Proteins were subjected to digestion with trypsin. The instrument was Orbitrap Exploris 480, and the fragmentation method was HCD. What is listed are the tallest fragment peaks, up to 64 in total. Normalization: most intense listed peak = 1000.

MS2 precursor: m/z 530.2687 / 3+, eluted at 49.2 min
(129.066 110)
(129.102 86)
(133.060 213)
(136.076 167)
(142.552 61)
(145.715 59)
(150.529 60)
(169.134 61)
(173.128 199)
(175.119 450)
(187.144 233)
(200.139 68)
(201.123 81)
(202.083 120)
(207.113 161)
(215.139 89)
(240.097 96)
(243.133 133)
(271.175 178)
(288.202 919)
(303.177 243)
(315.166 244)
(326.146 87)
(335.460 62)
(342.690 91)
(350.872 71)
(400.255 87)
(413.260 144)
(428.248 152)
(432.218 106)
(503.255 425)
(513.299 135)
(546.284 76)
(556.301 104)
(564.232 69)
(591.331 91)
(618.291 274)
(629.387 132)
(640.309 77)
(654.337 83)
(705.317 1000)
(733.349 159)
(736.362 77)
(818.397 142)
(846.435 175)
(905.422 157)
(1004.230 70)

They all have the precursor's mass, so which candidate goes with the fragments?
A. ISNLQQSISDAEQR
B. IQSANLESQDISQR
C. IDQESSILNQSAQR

It is A, ISNLQQSISDAEQR. Matches (b and y ions) = 12 for A, 2 for B and 2 for C.

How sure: 0.99
Peak annotations: a2 173.128, y1 175.119, b2 201.123, int(SN) 202.083, y2 303.177, b3 315.166, a4 400.255, b4 428.248, y3 432.218, y4 503.255, b5 556.301, y5 618.291, y6 705.317, y7 818.397, y8 905.422